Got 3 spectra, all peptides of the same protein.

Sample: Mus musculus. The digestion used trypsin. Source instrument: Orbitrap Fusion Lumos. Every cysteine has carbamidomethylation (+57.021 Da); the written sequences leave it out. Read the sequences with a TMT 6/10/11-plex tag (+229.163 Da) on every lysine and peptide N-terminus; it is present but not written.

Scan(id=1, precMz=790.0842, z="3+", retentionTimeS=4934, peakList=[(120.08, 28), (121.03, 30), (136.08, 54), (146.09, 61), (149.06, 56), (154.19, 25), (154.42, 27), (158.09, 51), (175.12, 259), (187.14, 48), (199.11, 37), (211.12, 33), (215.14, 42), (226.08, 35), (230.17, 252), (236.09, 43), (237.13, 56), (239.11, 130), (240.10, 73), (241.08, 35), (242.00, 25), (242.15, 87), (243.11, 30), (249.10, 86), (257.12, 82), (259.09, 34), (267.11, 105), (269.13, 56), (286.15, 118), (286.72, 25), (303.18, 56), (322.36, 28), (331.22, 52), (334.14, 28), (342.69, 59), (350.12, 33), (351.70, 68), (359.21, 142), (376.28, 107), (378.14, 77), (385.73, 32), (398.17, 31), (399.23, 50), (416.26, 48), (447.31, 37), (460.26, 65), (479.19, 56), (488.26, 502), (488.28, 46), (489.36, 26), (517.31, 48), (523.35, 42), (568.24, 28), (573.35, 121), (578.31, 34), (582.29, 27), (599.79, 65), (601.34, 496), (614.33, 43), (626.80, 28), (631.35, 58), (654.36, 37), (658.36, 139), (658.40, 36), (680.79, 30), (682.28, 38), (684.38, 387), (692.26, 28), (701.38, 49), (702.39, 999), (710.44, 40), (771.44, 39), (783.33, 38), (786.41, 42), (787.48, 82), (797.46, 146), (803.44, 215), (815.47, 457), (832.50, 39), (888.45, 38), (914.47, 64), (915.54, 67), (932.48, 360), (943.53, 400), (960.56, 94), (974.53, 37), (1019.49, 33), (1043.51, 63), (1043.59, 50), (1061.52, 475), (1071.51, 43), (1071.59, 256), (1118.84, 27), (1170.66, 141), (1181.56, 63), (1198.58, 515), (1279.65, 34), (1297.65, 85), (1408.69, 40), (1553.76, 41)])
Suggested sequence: EEITIQQVHEETANTIQR
Probability: 99%
Next best: n/a
Peak identities: y_1-NH3 = 158.09, y_1 = 175.12, IT-CO internal = 187.14, IT internal = 215.14, intact tag = 230.17, VH internal = 237.13, HE-CO internal = 239.11, EE-H2O internal = 241.08, IQ internal = 242.15, HE-H2O internal = 249.10, QQ internal = 257.12, EE internal = 259.09, HE internal = 267.11, y_2-NH3 = 286.15, y_2 = 303.18, a_1 = 331.22, y_6-H2O 2+ = 342.69, y_6 2+ = 351.70, b_1 = 359.21, y_3-NH3 = 399.23, y_3 = 416.26, a_2 = 460.26, b_2 = 488.26, y_4 = 517.31, a_3 = 573.35, y_10 2+ = 599.79, b_3 = 601.34, y_5-NH3 = 614.33, y_5 = 631.35, b_9 2+ = 654.36, b_4-H2O = 684.38, b_4 = 702.39, y_7-NH3 = 786.41, a_5 = 787.48, b_5-H2O = 797.46, y_7 = 803.44, b_5 = 815.47, y_8-H2O = 914.47, a_6 = 915.54, y_8 = 932.48, b_6 = 943.53, y_9-H2O = 1043.51, a_7 = 1043.59, y_9 = 1061.52, b_7 = 1071.59, b_8 = 1170.66, y_10-NH3 = 1181.56, y_10 = 1198.58, y_11-H2O = 1279.65, y_11 = 1297.65, y_12-NH3 = 1408.69, y_13 = 1553.76

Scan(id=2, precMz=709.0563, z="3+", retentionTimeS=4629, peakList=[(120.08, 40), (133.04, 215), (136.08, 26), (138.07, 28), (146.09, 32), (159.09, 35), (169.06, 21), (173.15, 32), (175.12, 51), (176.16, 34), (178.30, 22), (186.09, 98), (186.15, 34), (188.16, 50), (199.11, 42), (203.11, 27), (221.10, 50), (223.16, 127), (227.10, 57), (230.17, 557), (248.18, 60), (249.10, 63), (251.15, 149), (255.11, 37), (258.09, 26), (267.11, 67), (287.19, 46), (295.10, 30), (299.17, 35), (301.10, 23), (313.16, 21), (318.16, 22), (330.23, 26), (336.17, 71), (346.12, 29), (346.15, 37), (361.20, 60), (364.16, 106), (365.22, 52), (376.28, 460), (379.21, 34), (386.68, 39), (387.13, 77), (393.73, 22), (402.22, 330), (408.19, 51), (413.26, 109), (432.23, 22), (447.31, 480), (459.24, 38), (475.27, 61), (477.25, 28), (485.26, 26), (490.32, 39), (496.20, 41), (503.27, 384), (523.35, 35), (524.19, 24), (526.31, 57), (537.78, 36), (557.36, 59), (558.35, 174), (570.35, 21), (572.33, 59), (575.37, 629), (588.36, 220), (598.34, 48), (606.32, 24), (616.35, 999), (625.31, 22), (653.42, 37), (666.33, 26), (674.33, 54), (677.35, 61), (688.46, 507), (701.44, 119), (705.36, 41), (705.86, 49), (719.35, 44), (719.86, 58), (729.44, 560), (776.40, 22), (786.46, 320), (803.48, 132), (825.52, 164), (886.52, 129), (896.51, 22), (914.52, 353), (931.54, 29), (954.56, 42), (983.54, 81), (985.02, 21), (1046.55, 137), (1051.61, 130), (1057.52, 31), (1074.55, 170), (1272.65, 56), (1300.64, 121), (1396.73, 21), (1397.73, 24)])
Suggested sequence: GDTLIGQCPEHLQAK
Probability: 99%
Next best: n/a
Peak identities: Imm-C(cam) = 133.04, GQ internal = 186.09, PE-CO internal = 199.11, HL-CO internal = 223.16, PE internal = 227.10, intact tag = 230.17, EH-H2O internal = 249.10, HL internal = 251.15, CP internal = 258.09, EH internal = 267.11, b_1 = 287.19, IGQ internal = 299.17, GQC internal = 346.12, PEH-H2O internal = 346.15, PEH internal = 364.16, y_1 = 376.28, HLQ internal = 379.21, CPE internal = 387.13, b_2 = 402.22, y_5 2+ = 413.26, y_2 = 447.31, a_3 = 475.27, PEHL internal = 477.25, b_3-H2O = 485.26, b_3 = 503.27, CPEH internal = 524.19, y_7 2+ = 526.31, y_3-H2O = 557.36, y_3-NH3 = 558.35, y_3 = 575.37, a_4 = 588.36, b_4-H2O = 598.34, y_8 2+ = 606.32, b_4 = 616.35, y_4 = 688.46, a_5 = 701.44, b_11 2+ = 719.35, b_11 2+ isotope = 719.86, b_5 = 729.44, b_6 = 786.46, y_5 = 825.52, a_7 = 886.52, b_7-H2O = 896.51, b_7 = 914.52, y_6 = 954.56, a_8 = 1046.55, y_7 = 1051.61, b_8-NH3 = 1057.52, b_8 = 1074.55, a_10 = 1272.65, b_10 = 1300.64, y_10 = 1396.73, y_10 isotope = 1397.73

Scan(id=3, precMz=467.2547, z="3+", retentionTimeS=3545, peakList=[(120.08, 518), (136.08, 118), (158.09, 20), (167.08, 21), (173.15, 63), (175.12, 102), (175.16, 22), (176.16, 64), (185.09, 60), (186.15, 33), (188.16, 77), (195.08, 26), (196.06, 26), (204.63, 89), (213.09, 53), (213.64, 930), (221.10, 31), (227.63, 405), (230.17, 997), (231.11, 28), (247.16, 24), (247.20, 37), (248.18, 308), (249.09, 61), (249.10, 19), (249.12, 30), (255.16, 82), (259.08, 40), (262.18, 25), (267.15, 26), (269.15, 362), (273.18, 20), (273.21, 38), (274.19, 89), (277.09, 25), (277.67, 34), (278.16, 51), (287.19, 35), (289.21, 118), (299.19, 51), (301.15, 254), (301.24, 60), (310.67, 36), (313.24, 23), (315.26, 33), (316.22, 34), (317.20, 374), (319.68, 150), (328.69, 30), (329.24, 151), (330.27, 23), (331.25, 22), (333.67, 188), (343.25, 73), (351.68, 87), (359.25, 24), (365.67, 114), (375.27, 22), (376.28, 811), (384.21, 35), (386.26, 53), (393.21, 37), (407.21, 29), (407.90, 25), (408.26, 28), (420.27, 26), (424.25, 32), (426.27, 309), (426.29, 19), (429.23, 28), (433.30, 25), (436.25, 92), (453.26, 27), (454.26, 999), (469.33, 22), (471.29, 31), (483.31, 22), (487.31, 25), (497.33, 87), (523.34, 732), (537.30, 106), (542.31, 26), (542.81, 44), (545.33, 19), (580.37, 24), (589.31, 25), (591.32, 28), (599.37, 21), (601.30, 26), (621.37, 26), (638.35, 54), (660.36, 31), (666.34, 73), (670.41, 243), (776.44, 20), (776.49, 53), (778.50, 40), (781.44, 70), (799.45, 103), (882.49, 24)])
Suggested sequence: SHM[Oxidation]EFFK
Probability: 99%
Next best: n/a
Peak identities: Imm-F = 120.08, b_2 2+ = 227.63, intact tag = 230.17, M[Oxidation]E-CO internal = 249.09, M[Oxidation]E-H2O internal = 259.08, y_2 2+ = 262.18, M[Oxidation]E internal = 277.09, a_1 = 289.21, b_3 2+ = 301.15, b_1 = 317.20, y_1-NH3 = 359.25, b_4 2+ = 365.67, y_1 = 376.28, a_2 = 426.27, b_2-H2O = 436.25, b_2 = 454.26, y_2 = 523.34, b_3-CH4SO = 537.30, b_3 = 601.30, b_4-CH4SO = 666.34, y_3 = 670.41, y_4-H2O = 781.44, y_4 = 799.45, y_5-CH4SO = 882.49

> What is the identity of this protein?
Nesprin-1 (Syne1, Q6ZWR6).